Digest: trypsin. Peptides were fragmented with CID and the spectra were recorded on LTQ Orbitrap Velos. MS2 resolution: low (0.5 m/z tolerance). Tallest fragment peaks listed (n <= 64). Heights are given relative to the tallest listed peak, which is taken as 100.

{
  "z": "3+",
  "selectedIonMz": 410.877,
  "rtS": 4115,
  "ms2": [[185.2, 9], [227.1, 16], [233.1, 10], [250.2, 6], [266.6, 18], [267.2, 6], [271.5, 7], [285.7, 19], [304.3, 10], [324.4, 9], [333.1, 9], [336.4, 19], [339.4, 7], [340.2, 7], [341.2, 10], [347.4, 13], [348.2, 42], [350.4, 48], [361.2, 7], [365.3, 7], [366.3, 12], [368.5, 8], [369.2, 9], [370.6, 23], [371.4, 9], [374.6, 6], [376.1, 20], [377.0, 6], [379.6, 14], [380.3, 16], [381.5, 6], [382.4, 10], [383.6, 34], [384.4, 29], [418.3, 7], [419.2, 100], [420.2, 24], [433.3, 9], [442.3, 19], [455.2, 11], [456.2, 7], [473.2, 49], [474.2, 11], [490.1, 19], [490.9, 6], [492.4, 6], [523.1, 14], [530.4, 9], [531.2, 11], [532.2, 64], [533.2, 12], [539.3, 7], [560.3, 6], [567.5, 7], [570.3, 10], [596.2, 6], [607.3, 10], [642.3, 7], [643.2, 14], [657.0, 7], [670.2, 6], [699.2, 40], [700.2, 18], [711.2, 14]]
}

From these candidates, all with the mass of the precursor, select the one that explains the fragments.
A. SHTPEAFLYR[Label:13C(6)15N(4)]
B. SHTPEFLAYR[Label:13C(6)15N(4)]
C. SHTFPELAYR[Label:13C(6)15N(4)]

The peptide is SHTFPELAYR[Label:13C(6)15N(4)] (C). Tally of matched b and y ions: 5 for A, 9 for B and 12 for C.

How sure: confident, 99%
Matched peaks: 185.2: y1+, 285.7: b5++, 348.2: y2+, 350.4: b6++, 419.2: y3+, 420.2: y3+ M+1, 442.3: b8++, 455.2: b4-H2O+, 473.2: b4+, 474.2: b4+ M+1, 532.2: y4+, 533.2: y4+ M+1, 570.3: b5+, 699.2: b6+, 700.2: b6+ M+1